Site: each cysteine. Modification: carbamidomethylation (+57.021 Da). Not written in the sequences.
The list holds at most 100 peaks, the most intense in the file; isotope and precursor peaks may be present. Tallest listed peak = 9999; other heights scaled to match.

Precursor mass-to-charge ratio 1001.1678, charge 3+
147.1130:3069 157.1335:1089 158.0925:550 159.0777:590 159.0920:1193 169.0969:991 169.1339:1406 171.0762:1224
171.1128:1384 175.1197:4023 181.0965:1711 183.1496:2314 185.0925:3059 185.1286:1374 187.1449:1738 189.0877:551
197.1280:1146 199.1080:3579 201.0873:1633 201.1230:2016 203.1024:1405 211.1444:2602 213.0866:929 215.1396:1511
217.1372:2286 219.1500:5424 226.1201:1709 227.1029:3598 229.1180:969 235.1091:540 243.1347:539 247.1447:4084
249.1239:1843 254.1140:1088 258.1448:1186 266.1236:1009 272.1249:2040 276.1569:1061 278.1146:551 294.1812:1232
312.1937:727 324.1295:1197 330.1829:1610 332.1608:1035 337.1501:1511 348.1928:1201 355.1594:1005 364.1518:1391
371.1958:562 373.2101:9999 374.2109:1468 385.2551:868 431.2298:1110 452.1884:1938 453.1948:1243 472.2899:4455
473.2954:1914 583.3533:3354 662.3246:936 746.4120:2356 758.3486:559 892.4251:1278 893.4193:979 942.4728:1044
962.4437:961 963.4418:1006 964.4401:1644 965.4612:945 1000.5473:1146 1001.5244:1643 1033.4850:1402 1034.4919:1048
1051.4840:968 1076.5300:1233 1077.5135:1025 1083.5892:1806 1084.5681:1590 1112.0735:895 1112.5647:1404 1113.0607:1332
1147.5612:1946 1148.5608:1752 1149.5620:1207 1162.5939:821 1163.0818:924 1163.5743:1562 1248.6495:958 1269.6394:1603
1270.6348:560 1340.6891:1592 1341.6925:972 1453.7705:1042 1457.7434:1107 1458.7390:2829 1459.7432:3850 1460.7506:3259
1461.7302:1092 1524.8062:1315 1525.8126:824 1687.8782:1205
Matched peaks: y(1) +K = 147.1130, y(2) +E = 276.1569, y(3) +P = 373.2101, y(5) +PL = 583.3533, y(6) +Y = 746.4120, y(9) +HTV = 1083.5892, y(11) +AD = 1269.6394, y(12) +A = 1340.6891, y(13) +L = 1453.7705, y(14) +A = 1524.8062, y(15) +Y = 1687.8782, b(2) +VF = 247.1447, b(3) +T = 348.1928, y(2)-H2O = 258.1448, b(3)-H2O = 330.1829, b(4)-H2O = 431.2298, a(2) = 219.1500, internal GGY = 278.1146, internal ADH = 324.1295, internal YAE = 364.1518, internal LAAD = 371.1958, internal YPL = 374.2109, y(11) isotope = 1270.6348, y(12) isotope = 1341.6925, y(14) isotope = 1525.8126
Top candidate: VFTTSTISGGYAEYALAADHTVYPLPEK
Certainty: 0.99
Formula: C138H205N31O44 | Calculated mass: 3000.4757 Da | Error: +2.0 ppm | Protein match: Enoyl reductase (ER) domain-containing protein (CRYZ, A0ABI7XTE9) | Location: 114-141 | Protein's organism: Felis catus | Neutral mass: 3000.482 Da | Order not shown by the fragments: V1-F2, T4-E13, A18-D19, H20-V22, P24-L25

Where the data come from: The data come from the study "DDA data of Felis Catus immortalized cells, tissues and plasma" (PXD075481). Source organism: Felis catus. Sample details: material: brain tissue; health: healthy. The proteins had been digested by trypsin. Mass spectrometer: Q Exactive HF. Fragmentation method: HCD.